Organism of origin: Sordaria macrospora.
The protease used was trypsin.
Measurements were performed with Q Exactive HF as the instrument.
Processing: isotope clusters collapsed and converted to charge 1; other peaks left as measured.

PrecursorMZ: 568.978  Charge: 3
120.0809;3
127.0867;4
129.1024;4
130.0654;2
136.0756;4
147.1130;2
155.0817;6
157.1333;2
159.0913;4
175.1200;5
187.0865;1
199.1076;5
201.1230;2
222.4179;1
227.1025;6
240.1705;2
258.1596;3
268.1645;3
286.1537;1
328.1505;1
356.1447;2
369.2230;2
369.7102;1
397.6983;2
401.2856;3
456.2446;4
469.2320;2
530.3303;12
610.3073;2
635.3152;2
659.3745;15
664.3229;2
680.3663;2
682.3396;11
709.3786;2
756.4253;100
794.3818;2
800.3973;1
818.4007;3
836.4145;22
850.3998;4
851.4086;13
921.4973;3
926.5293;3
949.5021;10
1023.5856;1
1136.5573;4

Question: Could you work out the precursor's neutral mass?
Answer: 1703.912 Da, from (m/z − 1.00728) × 3.

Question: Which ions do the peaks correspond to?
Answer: 127.0867 = PG-CO internal; 155.0817 = PG internal; 175.1200 = y1; 199.1076 = TP internal; 227.1025 = PE internal; 268.1645 = PGL internal; 328.1505 = PET internal; 356.1447 = PEE internal; 369.7102 = y6-H2O^2; 401.2856 = y3; 456.2446 = b4; 469.2320 = LPEE internal; 530.3303 = y4; 659.3745 = y5; 664.3229 = b6-H2O; 682.3396 = b6; 756.4253 = y6; 818.4007 = b8-H2O; 836.4145 = b8; 926.5293 = y8; 949.5021 = b9; 1023.5856 = y9

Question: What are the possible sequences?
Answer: KPETPEPGLPEEILR
Reliability: confident

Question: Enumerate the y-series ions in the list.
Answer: y1, y3, y4, y5, y6, y8 and y9.

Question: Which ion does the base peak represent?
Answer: m/z: 756.4253 | Ion: y6 | Description: the last 6 residues (PEEILR), charge 1+

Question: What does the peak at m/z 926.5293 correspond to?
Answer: The identity of the m/z 926.5293 peak is y8: the last 8 residues (GLPEEILR), charge 1+.